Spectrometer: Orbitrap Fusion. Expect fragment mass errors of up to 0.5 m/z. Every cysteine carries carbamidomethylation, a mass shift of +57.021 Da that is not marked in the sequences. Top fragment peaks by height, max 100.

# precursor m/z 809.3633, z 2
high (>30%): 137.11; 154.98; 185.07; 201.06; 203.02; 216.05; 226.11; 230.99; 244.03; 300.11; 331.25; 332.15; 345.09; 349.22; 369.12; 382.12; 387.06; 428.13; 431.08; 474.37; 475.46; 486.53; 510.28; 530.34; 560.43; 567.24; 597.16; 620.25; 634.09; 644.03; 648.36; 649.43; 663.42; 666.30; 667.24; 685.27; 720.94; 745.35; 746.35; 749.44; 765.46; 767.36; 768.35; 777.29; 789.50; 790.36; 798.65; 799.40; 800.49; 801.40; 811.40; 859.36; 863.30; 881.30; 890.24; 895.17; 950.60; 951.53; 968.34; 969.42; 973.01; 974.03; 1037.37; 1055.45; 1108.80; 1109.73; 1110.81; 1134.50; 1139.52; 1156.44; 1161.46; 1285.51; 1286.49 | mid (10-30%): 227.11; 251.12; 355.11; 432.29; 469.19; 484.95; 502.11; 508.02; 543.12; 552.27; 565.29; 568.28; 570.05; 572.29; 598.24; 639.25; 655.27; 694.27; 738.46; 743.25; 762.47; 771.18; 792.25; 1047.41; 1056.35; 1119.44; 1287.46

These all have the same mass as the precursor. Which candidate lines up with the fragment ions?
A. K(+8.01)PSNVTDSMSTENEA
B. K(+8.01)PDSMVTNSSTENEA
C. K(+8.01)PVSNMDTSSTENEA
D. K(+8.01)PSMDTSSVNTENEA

B, which is K(+8.01)PDSMVTNSSTENEA. Per candidate, the matched b and y ions number 5 for A, 10 for B, 6 for C and 6 for D.

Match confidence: 0.99
Peaks accounted for: 349.22: b3 +K(+8.01)PD, 567.24: b5 +SM, 666.30: b6 +V, 767.36: b7 +T, 881.30: b8 +N, 968.34: b9 +S, 484.95: b9(2+), 1055.45: b10 +S, 1156.44: b11 +T, 1285.51: b12 +E, 568.28: b5+i, 667.24: b6+i, 1056.35: b10+i, 1286.49: b12+i